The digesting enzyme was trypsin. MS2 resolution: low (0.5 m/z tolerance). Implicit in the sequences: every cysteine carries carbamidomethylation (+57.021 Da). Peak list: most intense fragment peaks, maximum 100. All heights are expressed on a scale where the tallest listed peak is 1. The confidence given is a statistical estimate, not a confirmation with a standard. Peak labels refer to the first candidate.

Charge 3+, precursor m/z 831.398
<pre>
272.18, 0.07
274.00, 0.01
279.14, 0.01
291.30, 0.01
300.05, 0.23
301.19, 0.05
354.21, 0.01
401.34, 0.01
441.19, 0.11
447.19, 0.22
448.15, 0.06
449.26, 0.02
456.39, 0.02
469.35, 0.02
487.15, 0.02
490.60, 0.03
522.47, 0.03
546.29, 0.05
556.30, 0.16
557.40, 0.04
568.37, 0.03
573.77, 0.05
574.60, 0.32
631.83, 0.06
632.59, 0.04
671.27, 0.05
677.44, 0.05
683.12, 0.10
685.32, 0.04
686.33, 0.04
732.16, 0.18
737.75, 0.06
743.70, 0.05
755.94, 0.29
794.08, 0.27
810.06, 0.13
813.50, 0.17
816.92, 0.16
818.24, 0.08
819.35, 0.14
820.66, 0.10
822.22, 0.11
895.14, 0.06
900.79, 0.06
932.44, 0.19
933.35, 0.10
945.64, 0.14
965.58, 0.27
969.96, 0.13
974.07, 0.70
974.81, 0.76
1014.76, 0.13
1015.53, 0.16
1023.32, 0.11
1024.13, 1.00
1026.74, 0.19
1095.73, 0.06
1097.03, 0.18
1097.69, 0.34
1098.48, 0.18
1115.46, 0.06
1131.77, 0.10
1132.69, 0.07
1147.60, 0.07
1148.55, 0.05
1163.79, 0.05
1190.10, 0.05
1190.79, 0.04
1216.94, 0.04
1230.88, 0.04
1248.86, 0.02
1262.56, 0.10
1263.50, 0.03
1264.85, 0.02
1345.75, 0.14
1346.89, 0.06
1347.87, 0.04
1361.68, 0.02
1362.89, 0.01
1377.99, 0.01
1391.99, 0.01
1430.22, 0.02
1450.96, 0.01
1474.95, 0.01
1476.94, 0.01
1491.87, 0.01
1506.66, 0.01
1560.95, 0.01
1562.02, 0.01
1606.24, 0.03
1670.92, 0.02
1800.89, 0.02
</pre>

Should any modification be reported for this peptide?
Yes, as follows: acetylation on the N-terminus.

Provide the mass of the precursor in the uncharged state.
2491.172 Da; that is (m/z − 1.00728) times 3.

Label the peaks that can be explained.
441.19	y3
556.30	y4
671.27	y5
818.24	y6
932.44	y7
1147.60	y9
574.60	y9++
1262.56	y10
631.83	y10++
1361.68	y11
737.75	y12++
895.14	y14++
945.64	y15++
974.07	y16++
1023.32	y17++
683.12	y17+++
1097.03	y18++
732.16	y18+++
1190.10	y20++
794.08	y20+++
300.05	b3
447.19	b4
546.29	b5
1131.77	b10
1345.75	b12
1026.74	b18++
1014.76	y17-H2O++
686.33	b7-H2O
272.18	a3
448.15	b4 isotope
933.35	y7 isotope
1148.55	y9 isotope
1263.50	y10 isotope
1346.89	b12 isotope

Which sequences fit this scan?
{"[Acetyl]-ADAFVGTWKLVDSKNFDDYMK": "confident, 99%"}

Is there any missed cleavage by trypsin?
Yes, 2: after K9 and K14.